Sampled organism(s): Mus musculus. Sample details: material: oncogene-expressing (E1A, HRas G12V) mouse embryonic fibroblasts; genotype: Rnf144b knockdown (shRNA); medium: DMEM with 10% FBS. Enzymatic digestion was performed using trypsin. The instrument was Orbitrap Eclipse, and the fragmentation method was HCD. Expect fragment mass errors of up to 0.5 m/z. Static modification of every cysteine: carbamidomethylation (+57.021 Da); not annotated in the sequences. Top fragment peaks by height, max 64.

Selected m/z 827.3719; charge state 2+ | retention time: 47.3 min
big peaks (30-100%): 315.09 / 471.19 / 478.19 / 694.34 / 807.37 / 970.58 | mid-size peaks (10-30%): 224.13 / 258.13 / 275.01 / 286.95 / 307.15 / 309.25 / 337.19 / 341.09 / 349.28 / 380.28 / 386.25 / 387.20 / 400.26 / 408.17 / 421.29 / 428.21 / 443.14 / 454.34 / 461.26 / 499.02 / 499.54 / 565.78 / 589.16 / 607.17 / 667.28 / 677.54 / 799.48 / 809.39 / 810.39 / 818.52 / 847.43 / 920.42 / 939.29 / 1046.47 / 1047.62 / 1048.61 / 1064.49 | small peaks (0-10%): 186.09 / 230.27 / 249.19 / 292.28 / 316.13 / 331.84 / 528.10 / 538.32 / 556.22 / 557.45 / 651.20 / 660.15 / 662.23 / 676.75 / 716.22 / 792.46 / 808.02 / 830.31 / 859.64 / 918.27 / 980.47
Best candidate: GPCLAGQYLSEGNCK (almost certain)
Calculated mass: 1652.7287 Da; Mass error: +0.3 ppm; Intensity explained: 51%; Backbone bonds with an ion: 10 of 14; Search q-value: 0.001; Protein match: Tumor necrosis factor receptor superfamily member 10B (Tnfrsf10b, Q9QZM4); Organism: Mus musculus
Peak identities: 694.34 y6+, 315.09 b3+, 970.58 y8+, 478.19 y4+, 807.37 y7+, 471.19 a5+, 307.15 y2+, 1047.62 b10+, 400.26 a4+, 428.21 b4+, 818.52 p-H2O++, 607.17 y5+, 421.29 y3+, 667.28 b7-NH3+, 847.43 b8+, 461.26 y4-NH3+, 830.31 b8-NH3+, 556.22 b6+, 538.32 b6-H2O+